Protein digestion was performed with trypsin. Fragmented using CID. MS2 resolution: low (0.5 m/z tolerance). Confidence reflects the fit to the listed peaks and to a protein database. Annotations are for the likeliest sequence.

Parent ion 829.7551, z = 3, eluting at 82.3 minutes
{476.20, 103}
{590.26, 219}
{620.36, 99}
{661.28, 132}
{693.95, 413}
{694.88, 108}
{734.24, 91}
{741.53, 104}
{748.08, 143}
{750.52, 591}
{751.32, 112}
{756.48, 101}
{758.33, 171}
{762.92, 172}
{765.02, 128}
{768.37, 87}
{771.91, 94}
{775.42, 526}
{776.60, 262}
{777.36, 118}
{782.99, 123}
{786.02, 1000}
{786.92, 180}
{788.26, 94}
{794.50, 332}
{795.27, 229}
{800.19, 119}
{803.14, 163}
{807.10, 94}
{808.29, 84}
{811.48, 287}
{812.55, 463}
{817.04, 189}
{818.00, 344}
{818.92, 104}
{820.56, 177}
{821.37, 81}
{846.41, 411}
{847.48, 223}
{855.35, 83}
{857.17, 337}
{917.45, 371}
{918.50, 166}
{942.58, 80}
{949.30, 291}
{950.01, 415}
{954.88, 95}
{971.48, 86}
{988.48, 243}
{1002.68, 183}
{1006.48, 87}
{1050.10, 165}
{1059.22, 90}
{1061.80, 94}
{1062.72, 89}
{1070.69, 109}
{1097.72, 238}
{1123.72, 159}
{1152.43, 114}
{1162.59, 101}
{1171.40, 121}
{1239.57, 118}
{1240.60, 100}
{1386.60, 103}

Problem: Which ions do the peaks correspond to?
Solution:
y4	476.20
y5 +N	590.26
y6 +A	661.28
y7 +N	775.42
y8 +A	846.41
y9 +A	917.45
y10 +A	988.48
y22^2	1070.69
b8	734.24
b13	1239.57
b14 +F	1386.60
b14^2	693.95
b15^2 +L	750.52
b16^2 +A	786.02
b18^2 +AA	857.17
b21^2 +NAN	1006.48
b22^2 +S	1050.10
b24^2 +LE	1171.40
y7-NH3	758.33
y10-NH3	971.48
b15-H2O^2	741.53
b17-H2O^2	812.55
b23-H2O^2	1097.72
b7 or b13^2	620.36
y7+i	776.60
y8+i	847.48
y9+i	918.50
b13+i	1240.60

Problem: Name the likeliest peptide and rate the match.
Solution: ALYGGTGNYASALFLAAANANSLEK [0.99]

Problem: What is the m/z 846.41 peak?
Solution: m/z 846.41 is identified as y8, representing the last 8 residues (ANANSLEK), charge 1+.

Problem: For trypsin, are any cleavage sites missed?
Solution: No missed sites.

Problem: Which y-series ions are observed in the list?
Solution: y4, y5, y6, y7, y8, y9, y10 and y22.

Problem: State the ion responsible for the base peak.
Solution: m/z 786.02 is b16^2: the first 16 residues (ALYGGTGNYASALFLA), charge 2+.